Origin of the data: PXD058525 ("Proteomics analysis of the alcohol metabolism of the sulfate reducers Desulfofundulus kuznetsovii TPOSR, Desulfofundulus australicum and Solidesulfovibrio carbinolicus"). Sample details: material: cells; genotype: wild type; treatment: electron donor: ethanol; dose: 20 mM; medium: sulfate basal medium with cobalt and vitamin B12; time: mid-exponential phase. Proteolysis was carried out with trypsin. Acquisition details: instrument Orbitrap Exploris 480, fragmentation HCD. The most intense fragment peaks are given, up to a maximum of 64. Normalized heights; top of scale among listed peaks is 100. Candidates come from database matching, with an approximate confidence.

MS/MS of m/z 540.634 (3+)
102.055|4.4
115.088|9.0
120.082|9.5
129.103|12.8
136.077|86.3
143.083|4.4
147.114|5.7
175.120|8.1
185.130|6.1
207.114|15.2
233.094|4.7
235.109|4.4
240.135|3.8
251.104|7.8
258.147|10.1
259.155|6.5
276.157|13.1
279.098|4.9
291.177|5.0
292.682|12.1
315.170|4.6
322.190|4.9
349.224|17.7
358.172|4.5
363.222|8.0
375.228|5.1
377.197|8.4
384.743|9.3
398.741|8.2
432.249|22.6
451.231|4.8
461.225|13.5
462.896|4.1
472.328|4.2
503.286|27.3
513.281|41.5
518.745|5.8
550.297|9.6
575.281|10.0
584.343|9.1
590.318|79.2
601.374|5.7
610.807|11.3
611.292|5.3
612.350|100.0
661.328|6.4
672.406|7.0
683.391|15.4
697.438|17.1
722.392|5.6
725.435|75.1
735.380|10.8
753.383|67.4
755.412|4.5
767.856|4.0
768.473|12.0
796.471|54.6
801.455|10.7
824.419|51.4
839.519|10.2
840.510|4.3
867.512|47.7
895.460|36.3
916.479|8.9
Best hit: ALRGDVLAAYSAGVEK, high
Elemental formula: C71H118N20O23
Residues the ladder does not order: A1-L2, R3-D5
Matched peaks: 102.06 imm. E | 115.09 int. AA-CO | 129.10 y1-H2O+ | 136.08 imm. Y | 143.08 int. AA | 147.11 y1+ | 185.13 b2+ | 207.11 int. AY-CO | 233.09 int. YS-H2O | 235.11 int. AY | 251.10 int. YS | 258.15 y2-H2O+ | 276.16 y2+ | 315.17 int. SAGV | 363.22 b7++ | 375.23 y3+ | 377.20 y7++ | 398.74 b8++ | 432.25 y4+ | 503.29 y5+ | 513.28 b5+ | 550.30 b11-H2O++ | 590.32 y6+ | 612.35 b6+ | 697.44 a7+ | 725.44 b7+ | 735.38 y7-H2O+ | 753.38 y7+ | 796.47 b8+ | 824.42 y8+ | 839.52 a9+ | 867.51 b9+ | 895.46 y9+